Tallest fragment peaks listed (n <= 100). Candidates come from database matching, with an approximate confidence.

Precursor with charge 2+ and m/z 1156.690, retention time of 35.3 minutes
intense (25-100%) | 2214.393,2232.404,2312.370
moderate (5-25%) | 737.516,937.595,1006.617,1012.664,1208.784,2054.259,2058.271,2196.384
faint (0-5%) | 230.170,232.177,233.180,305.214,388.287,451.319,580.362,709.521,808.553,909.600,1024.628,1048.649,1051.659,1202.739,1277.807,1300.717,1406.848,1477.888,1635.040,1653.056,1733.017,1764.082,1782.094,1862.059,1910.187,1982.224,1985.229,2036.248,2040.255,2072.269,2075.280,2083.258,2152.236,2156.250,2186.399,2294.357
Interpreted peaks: y1 = 451.319, y2 = 580.362, y3 = 1012.664, y5 = 1208.784, b1 = 737.516, b2 = 808.553, b3 = 937.595, b6 = 1300.717, b7 = 1733.017, b8 = 1862.059, y6-H3PO4 = 1277.807, y7-H3PO4 = 1406.848, y8-H3PO4 = 1477.888, b4-H3PO4 = 1006.617, b6-H3PO4 = 1202.739, b7-H3PO4 = 1635.040, b8-H3PO4 = 1764.082, a1 = 709.521, a3 = 909.600, p = 2312.370, tag ion = 305.214
Peptide: [+304.2071]-K[+304.2071]AES[+79.9663]PVK[+304.2071]EK[+304.2071] (prob. 99%)
Modified residues: a TMTpro tag on the N-terminus, a TMTpro tag on K1, phosphorylation on S4, a TMTpro tag on K7 and a TMTpro tag on K9
Elemental formula: C76[13C]28H179N16[15N]8O30P
Calculated mass: 2311.3659 Da
Matched intensity: 37%
Bonds covered: 7 of 8
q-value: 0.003
Protein match: Neurofilament medium polypeptide (Nefm, P12839)
Measured neutral mass: 2311.365 Da

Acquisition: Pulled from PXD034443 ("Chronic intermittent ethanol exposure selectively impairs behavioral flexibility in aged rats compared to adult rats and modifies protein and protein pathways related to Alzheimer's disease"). The material is from Rattus norvegicus. Cleavage enzyme: trypsin. Recorded on Q Exactive HF.